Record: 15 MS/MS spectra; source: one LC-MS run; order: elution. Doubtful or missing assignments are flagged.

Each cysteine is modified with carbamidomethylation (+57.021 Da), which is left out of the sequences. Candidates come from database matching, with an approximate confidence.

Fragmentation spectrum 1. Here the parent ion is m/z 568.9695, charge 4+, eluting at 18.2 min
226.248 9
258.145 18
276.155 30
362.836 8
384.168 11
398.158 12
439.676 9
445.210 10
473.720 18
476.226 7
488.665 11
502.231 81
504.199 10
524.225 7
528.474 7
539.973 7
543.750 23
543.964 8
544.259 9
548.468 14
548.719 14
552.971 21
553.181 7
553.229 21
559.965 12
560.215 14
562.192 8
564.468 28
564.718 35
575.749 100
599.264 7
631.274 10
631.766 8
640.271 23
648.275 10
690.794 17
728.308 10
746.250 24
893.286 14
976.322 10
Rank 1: SRS[+79.9663]YGDM[+15.9949]TEM[+15.9949]GGGGGGGGRDEK (confidence 65%) or S[+79.9663]RSYGDM[+15.9949]TEM[+15.9949]GGGGGGGGRDEK (confidence 25%)
Localization is not certain.
Assignments, taking the likeliest candidate: y2-18 258.145 | y2 276.155 | y13^3+ 384.168 | b7-98^2+ 398.158 | y10^2+ 445.210 | y11^2+ 473.720 | b4-98 476.226 | b8-18^2+ 488.665 | y12^2+ 502.231 | y13-64^2+ 543.750 | prec-64^4+ 552.971 | b9-18^2+ 553.181 | b9^2+ 562.192 | prec-18^4+ 564.468 | prec-17^4+ 564.718 | y13^2+ 575.749 | y14^2+ 640.271 | b6-98 648.275 | y15^2+ 690.794 | b6 746.250 | b7 893.286 | b8-18 976.322

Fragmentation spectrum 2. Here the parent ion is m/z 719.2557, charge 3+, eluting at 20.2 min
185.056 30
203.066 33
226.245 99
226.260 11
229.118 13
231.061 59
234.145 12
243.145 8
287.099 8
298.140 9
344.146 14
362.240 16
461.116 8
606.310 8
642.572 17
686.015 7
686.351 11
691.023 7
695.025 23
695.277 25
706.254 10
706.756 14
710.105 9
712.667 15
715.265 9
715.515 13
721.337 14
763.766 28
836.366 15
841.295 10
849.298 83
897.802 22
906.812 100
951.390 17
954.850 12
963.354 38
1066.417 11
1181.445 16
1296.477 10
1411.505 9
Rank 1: DDLDGNDDDDDDDDEDKSK (confidence 99%)
Assignments: a2 203.066 | internal DL 229.118 | b2 231.061 | y2 234.145 | internal DGN 287.099 | b3 344.146 | y3 362.240 | internal DDDD 461.116 | y5 606.310 | y17^3+ 642.572 | y12^2+ 706.254 | y12^2+ iso1 706.756 | y6 721.337 | y13^2+ 763.766 | y7 836.366 | y15^2+ 849.298 | y16-18^2+ 897.802 | y16^2+ 906.812 | y8 951.390 | y17-17^2+ 954.850 | y17^2+ 963.354 | y9 1066.417 | y10 1181.445 | y11 1296.477 | y12 1411.505

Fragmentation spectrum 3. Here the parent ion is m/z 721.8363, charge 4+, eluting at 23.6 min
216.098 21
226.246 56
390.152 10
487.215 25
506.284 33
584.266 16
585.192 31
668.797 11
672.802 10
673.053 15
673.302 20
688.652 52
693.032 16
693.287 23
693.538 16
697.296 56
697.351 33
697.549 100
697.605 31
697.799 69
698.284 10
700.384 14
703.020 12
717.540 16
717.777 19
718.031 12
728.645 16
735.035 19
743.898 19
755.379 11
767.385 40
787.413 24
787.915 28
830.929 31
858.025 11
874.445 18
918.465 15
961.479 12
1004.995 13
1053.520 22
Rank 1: SKS[+79.9663]SDPPPSSSSSSSGNVVHHVKPAGER (confidence 35%) or S[+79.9663]KSSDPPPSSSSSSSGNVVHHVKPAGER (confidence 30%) or SKSS[+79.9663]DPPPSSSSSSSGNVVHHVKPAGER (confidence 25%)
Localization is not certain.
Assignments, taking the likeliest candidate: b7^2+ 390.152 | b5-98 487.215 | b6-98 584.266 | b5 585.192 | y13^2+ 700.384 | y22^3+ 735.035 | y14^2+ 743.898 | y23^3+ 767.385 | y15^2+ 787.413 | y15^2+ iso1 787.915 | y16^2+ 830.929 | y17^2+ 874.445 | y19^2+ 961.479 | y20^2+ 1004.995 | y21^2+ 1053.520

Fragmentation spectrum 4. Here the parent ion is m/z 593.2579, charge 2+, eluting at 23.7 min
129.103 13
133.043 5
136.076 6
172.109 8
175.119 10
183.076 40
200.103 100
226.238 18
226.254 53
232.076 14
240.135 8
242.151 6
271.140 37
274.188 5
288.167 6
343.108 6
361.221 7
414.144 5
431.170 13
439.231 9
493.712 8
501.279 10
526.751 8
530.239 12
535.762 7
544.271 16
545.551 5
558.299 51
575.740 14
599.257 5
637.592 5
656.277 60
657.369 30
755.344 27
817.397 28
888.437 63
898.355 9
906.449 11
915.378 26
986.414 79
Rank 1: AQACVGGT[+79.9663]SVR (confidence 65%) or AQACVGGTS[+79.9663]VR (confidence 35%)
Localization is not certain.
Assignments, taking the likeliest candidate: immonium C(cam) 133.043 | a2 172.109 | y1 175.119 | b2-17 183.076 | b2 200.103 | internal AC 232.076 | b3 271.140 | y2 274.188 | y3 361.221 | b4-17 414.144 | b4 431.170 | y9^2+ 493.712 | y5-98 501.279 | b5 530.239 | prec-98^2+ 544.271 | y6-98 558.299 | y5 599.257 | y6 656.277 | y7-98 657.369 | y7 755.344 | y8-98 817.397 | y9-98 888.437 | y8-17 898.355 | y8 915.378 | y9 986.414

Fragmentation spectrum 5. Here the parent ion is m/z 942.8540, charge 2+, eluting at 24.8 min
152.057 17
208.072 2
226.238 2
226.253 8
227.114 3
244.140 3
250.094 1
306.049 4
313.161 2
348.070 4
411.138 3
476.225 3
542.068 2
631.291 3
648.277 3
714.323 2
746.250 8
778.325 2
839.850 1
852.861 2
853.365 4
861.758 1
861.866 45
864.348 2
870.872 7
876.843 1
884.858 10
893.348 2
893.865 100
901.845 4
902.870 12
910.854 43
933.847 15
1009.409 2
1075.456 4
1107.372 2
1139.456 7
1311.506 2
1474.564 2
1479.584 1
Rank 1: SRS[+79.9663]YGDMTEM[+15.9949]GGGGGGGGR (confidence 90%)
Assignments: b2-17 227.114 | b2 244.140 | b3-98 313.161 | b3 411.138 | b4-98 476.225 | y9 631.291 | b6-98 648.277 | y10-64 714.323 | b6 746.250 | y10 778.325 | prec-98^2+ 893.865 | prec-64^2+ 910.854 | prec-18^2+ 933.847 | b9-98 1009.409 | y13-64 1075.456 | b9 1107.372 | y13 1139.456 | y15 1311.506 | y16 1474.564

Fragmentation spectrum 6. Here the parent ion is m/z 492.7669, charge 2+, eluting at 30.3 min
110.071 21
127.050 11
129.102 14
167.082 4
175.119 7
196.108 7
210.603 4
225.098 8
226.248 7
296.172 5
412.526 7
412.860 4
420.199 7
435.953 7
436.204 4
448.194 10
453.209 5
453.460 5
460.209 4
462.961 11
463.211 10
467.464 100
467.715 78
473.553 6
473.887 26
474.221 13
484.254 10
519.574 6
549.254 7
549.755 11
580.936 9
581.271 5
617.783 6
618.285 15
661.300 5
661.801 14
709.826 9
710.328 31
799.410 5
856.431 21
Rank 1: KGNSYFLR (confidence 90%)
Assignments: y1 175.119 | y7-17^2+ 420.199 | prec-17^2+ 484.254 | y6 799.410 | y7 856.431

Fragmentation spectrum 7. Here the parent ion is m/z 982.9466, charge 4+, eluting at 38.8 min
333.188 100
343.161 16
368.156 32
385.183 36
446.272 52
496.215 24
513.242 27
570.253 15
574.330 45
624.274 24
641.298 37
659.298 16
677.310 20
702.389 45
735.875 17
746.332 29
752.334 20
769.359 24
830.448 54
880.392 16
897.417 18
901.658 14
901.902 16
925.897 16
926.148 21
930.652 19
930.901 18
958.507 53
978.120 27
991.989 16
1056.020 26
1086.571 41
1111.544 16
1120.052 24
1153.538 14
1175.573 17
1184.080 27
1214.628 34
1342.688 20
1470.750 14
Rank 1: TASTSSAAS[+79.9663]PSSSSSSVQQQQQQQQQQQQQQQLASR (confidence 35%) or TASTSSAASPSS[+79.9663]SSSSVQQQQQQQQQQQQQQQLASR (confidence 10%) or TASTSSAASPSSS[+79.9663]SSSVQQQQQQQQQQQQQQQLASR (confidence 10%) or TASTSSAASPSSSS[+79.9663]SSVQQQQQQQQQQQQQQQLASR (confidence 10%)
Localization is not certain.
Assignments, taking the likeliest candidate: y3 333.188 | b4-18 343.161 | internal QQQ 385.183 | y4 446.272 | internal QQQQ 513.242 | y5 574.330 | b8-18 659.298 | b8 677.310 | y6 702.389 | y12^2+ 735.875 | b9-98 746.332 | y7 830.448 | y8 958.507 | y16^2+ 991.989 | y17^2+ 1056.020 | y9 1086.571 | y18-17^2+ 1111.544 | y18^2+ 1120.052 | y19-17^2+ 1175.573 | y19^2+ 1184.080 | y10 1214.628 | y11 1342.688 | y12 1470.750

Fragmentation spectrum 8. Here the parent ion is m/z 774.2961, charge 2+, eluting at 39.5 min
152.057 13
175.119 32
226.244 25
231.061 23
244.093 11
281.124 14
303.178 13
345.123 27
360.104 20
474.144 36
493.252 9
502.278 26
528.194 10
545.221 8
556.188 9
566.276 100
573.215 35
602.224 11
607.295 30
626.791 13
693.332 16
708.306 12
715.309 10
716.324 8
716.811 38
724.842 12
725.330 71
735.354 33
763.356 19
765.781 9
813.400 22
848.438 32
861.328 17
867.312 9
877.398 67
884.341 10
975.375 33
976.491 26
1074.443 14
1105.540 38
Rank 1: DDENVNS[+79.9663]QPFM[+15.9949]R (confidence 99%)
Assignments: y1 175.119 | b2 231.061 | internal EN 244.093 | b3 360.104 | b4 474.144 | y4-64 502.278 | a5 545.221 | b5-17 556.188 | y4 566.276 | b5 573.215 | y6-98 763.356 | prec-17^2+ 765.781 | y6 861.328 | y7-98 877.398 | b8-98 884.341 | y7 975.375 | y8 1074.443

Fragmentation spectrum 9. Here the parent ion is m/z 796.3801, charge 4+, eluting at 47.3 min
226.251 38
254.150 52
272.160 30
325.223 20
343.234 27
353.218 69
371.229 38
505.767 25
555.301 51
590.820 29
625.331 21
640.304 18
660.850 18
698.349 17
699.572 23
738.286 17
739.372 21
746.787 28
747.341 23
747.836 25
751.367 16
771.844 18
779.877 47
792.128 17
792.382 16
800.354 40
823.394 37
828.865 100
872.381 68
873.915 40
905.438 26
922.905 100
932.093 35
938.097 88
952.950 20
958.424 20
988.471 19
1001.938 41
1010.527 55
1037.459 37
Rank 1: LASVPSGGGGGVAVASATSGGGGGGGASAAES[+79.9663]KKEEK (confidence 55%) or LASVPSGGGGGVAVASATSGGGGGGGAS[+79.9663]AAESKKEEK (confidence 30%)
Localization is not certain.
Assignments, taking the likeliest candidate: b3-18 254.150 | b3 272.160 | a4 343.234 | b4-18 353.218 | b4 371.229 | y17-98^2+ 751.367 | y16^2+ 771.844 | y18-98^2+ 779.877 | prec-17^4+ 792.128 | prec-17^4+ iso1 792.382 | y17^2+ 800.354 | y19-98^2+ 823.394 | y18^2+ 828.865 | y19^2+ 872.381 | y20-98^2+ 873.915 | y20^2+ 922.905 | y33^3+ 938.097 | y22-98^2+ 952.950 | y21^2+ 958.424 | y23-98^2+ 988.471 | y22^2+ 1001.938 | b13 1010.527 | y23^2+ 1037.459

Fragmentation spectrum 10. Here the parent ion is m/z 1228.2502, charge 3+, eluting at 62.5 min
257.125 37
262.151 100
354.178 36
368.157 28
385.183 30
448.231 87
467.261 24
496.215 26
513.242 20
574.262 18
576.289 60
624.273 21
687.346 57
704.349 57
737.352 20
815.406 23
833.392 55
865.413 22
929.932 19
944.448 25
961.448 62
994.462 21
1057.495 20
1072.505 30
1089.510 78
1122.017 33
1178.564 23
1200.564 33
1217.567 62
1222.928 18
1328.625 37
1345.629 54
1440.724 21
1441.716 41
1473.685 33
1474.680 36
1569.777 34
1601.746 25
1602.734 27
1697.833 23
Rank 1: GYPQQIQQQQQLQQQQQQQQQQQEQQWSR as its M+1 isotope (confidence 90%)
Assignments: internal QQ 257.125 | y2 262.151 | internal PQQ 354.178 | internal QQQ 385.183 | y3 448.231 | internal PQQI 467.261 | internal QQQQ 513.242 | b5 574.262 | y4 576.289 | b6 687.346 | y5 704.349 | y11^2+ 737.352 | b7 815.406 | y6 833.392 | y13^2+ 865.413 | y7 961.448 | y16^2+ 1057.495 | y8 1089.510 | y9 1217.567 | y10 1345.629 | b12 1440.724 | b12 iso1 1441.716 | y11 1473.685 | y11 iso1 1474.680 | y12 1601.746

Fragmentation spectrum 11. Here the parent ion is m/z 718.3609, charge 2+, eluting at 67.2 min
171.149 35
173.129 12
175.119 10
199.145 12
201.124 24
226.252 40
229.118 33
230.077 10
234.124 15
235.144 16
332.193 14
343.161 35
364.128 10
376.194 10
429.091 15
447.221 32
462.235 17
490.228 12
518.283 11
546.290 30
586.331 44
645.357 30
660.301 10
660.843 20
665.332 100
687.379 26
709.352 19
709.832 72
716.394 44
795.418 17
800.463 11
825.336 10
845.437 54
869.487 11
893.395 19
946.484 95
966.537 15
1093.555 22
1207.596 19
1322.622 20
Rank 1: IDNFTEAVVDANK (confidence 99%)
Assignments: internal VV-28 171.149 | internal VV 199.145 | a2 201.124 | b2 229.118 | internal DN 230.077 | y3 332.193 | b3 343.161 | y4 447.221 | a4 462.235 | b4 490.228 | y5 546.290 | y6 645.357 | prec-18^2+ 709.352 | y7 716.394 | y8 845.437 | y9 946.484 | y10 1093.555 | y11 1207.596 | y12 1322.622

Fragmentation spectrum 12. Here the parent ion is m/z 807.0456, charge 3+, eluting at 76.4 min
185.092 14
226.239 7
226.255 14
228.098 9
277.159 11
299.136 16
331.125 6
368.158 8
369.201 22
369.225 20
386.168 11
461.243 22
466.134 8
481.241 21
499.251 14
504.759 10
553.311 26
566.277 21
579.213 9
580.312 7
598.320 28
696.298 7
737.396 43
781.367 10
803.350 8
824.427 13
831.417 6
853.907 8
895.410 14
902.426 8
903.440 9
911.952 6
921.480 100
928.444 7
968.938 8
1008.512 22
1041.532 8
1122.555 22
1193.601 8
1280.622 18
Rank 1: SAS[+79.9663]ASIVSDQLSANSPSPSPSPPR (confidence 70%) or S[+79.9663]ASASIVSDQLSANSPSPSPSPPR (confidence 25%) or SASAS[+79.9663]IVSDQLSANSPSPSPSPPR (confidence 5%)
Localization is not certain.
Assignments, taking the likeliest candidate: internal SP 185.092 | b3-98 228.098 | y5^2+ 277.159 | b4-98 299.136 | internal SDQ 331.125 | y7^2+ 369.201 | y3 369.225 | b5-98 386.168 | y9^2+ 461.243 | b5-18 466.134 | b6-98 499.251 | y10^2+ 504.759 | y5 553.311 | b6-18 579.213 | b7-98 598.320 | b7 696.298 | y7 737.396 | y8 824.427 | y17-17^2+ 853.907 | y18-17^2+ 903.440 | y18^2+ 911.952 | y9 921.480 | b10-98 928.444 | y10 1008.512 | y11 1122.555 | y12 1193.601 | y13 1280.622

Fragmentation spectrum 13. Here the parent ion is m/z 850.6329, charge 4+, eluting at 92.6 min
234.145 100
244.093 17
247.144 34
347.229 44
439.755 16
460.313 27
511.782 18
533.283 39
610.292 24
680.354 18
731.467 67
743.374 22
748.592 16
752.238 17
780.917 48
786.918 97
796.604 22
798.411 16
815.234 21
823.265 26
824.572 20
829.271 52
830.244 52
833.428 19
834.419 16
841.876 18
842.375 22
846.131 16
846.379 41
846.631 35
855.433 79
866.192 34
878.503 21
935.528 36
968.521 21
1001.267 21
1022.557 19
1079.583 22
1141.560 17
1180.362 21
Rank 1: EAENCDCLQGFQVCHSLGGGTGSGM[+15.9949]GTLLISK (confidence 90%)
Assignments: y2 234.145 | y3 347.229 | y8^2+ 439.755 | y4 460.313 | y10^2+ 511.782 | y7 731.467 | prec-18^4+ 846.131 | prec-17^4+ 846.379 | prec-17^4+ iso1 846.631 | y8 878.503 | y9 935.528 | y10 1022.557 | y11 1079.583

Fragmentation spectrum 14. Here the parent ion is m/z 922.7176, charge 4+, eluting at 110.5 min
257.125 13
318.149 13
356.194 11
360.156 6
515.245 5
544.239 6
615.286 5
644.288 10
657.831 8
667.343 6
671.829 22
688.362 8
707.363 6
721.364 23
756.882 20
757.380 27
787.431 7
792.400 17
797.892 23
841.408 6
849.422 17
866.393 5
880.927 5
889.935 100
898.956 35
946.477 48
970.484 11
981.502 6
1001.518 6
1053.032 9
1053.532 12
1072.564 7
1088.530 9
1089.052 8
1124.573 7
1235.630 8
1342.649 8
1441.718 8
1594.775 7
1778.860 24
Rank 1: AVM[+15.9949]LADM[+15.9949]AHISGLVAANVIPSPFDYADVVTTTTHK (confidence 90%)
Assignments: internal AAN 257.125 | b3 318.149 | internal VAAN 356.194 | internal PFD 360.156 | internal PSPFD 544.239 | b12^2+ 615.286 | b13^2+ 671.829 | y6 688.362 | b14^2+ 721.364 | b15^2+ 756.882 | b15^2+ iso1 757.380 | y7 787.431 | b16^2+ 792.400 | y14^2+ 797.892 | y15^2+ 841.408 | b17^2+ 849.422 | y16-18^2+ 880.927 | y16^2+ 889.935 | b18^2+ 898.956 | y17^2+ 946.477 | y9 1001.518 | y19^2+ 1053.032 | y19^2+ iso1 1053.532 | y10 1072.564 | y11 1235.630 | b13 1342.649 | b14 1441.718 | y14 1594.775 | y16 1778.860

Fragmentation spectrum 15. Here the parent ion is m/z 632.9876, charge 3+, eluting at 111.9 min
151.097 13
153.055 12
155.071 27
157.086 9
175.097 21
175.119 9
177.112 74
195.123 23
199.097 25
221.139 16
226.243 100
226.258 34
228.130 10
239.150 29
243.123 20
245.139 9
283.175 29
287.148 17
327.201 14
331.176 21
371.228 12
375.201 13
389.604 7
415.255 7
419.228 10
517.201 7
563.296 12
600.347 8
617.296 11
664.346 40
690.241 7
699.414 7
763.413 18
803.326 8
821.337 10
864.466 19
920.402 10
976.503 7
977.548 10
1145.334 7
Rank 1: DGM[+15.9949]TATDLVLTVTQM[+15.9949]LR (confidence 90%)
Assignments: y1 175.119 | y4 563.296 | y5-64 600.347 | y5 664.346 | b7-18 690.241 | y6-64 699.414 | y6 763.413 | b8-18 803.326 | b8 821.337 | y7 864.466 | b9 920.402 | y8 977.548

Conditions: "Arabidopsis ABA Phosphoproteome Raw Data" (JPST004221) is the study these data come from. Sample organism: Arabidopsis thaliana. Phosphopeptides enriched by HAMMOC (hydroxy acid-modified metal oxide chromatography); label-free quantification by data-dependent acquisition on a Q Exactive. Experimental condition: strain: Col-0; genotype: wild type; material: shoot; treatment: abscisic acid (ABA); dose: 50 µM; time: 90 min; extract: phosphopeptide enrichment (HAMMOC). For digestion, trypsin was used. The spectra come from Q Exactive, and fragmentation was by HCD.